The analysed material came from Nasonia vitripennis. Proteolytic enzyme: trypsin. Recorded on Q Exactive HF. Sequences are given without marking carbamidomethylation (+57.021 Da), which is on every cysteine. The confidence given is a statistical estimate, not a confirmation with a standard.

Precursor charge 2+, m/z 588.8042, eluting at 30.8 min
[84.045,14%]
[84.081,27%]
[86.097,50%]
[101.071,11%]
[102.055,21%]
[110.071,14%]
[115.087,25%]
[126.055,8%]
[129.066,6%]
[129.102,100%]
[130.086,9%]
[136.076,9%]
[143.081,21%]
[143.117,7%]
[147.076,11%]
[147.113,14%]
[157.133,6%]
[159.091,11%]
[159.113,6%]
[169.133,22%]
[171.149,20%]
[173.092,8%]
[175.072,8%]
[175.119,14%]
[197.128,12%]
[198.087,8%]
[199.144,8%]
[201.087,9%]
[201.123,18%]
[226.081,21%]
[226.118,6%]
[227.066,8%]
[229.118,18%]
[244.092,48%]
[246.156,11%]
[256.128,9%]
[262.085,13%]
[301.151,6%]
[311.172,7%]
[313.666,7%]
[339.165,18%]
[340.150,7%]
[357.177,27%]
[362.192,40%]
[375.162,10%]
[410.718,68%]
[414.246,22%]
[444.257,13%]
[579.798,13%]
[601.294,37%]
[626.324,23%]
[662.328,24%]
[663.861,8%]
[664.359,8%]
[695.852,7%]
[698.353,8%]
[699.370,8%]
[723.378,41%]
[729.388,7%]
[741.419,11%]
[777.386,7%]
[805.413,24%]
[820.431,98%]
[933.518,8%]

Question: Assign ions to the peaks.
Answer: 175.12 [y1], 414.25 [y4], 626.32 [y6], 313.67 [y6^2], 723.38 [y7], 362.19 [y7^2], 820.43 [y8], 410.72 [y8^2], 933.52 [y9], 244.09 [b2], 357.18 [b3], 226.08 [b2-H2O], 227.07 [b2-NH3], 339.17 [b3-H2O], 340.15 [b3-NH3], 101.07 [a1], 579.80 [p-H2O^2], 115.09 [int. AA-CO], 143.08 [int. AA], 201.12 [int. DL-CO], 229.12 [int. DL], 84.05 [immonium Q-NH3], 86.10 [immonium L/I]

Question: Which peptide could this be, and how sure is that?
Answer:
1. QDLPPPDAAPR [0.99]

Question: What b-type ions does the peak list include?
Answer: b2 and b3.

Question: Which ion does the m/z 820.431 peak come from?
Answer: It is y8 at m/z 820.431: the last 8 residues (PPPDAAPR), charge 1+.

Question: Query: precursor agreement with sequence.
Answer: theoretical_mz=588.8040; error=+0.3 ppm.

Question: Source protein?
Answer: 97 kDa heat shock protein (A0A7M7H8Q3), residues 189 to 199; it is shared, with other genes numbering 1.